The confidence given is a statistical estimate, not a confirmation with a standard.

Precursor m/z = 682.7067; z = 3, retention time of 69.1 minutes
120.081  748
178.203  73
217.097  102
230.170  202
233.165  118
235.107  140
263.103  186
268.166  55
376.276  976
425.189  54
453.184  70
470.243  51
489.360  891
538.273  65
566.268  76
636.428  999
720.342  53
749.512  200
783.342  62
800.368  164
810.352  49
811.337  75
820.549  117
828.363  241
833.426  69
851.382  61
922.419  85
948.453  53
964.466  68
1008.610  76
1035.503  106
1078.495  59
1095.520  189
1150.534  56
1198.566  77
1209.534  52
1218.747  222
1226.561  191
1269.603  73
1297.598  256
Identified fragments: 376.276 -> y1, 489.360 -> y2, 636.428 -> y3, 749.512 -> y4, 820.549 -> y5, 1008.610 -> y7, 1218.747 -> y9, 263.103 -> b2, 828.363 -> b7, 1095.520 -> b10, 1226.561 -> b11, 1297.598 -> b12, 810.352 -> b7-H2O, 811.337 -> b7-NH3, 1078.495 -> b10-NH3, 1209.534 -> b11-NH3, 235.107 -> a2, 800.368 -> a7, 1198.566 -> a11, 1269.603 -> a12, 268.166 -> PLG internal, 453.184 -> SNNH internal, 470.243 -> PLGMA internal, 120.081 -> imm. F, 230.170 -> tag ion
Rank 1: FDLSNNHPLGMAIFLK[TMT6plex] 0.99
PTMs: a TMT 6/10/11-plex tag on K16; Chemical formula: C92[13C]4H149N22[15N]O24S; Precursor mass error: +0.6 ppm; Matched intensity: 85%; Bonds covered: 9 of 15; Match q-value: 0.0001; Organism: Mus musculus

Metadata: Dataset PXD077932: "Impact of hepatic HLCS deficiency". The sample was taken from Mus musculus. Liver lysed in 8 M urea/TEAB, digested with LysC and trypsin, TMT 10-plex labelled, basic pH reverse-phase fractionation into 24 fractions, each run 2 h on Easy nLC 1200 with Orbitrap Fusion Lumos, HCD MS2. Experimental condition: run type: fraction series; material: liver; genotype: Hlcs floxed; time: 24 h fasted; tmt mix: eGFP-injected control and iCre-injected Hlcs liver knockout; fraction: 11. Proteins were cut into peptides with trypsin. MS2 spectra: HCD, acquired on Orbitrap Fusion Lumos.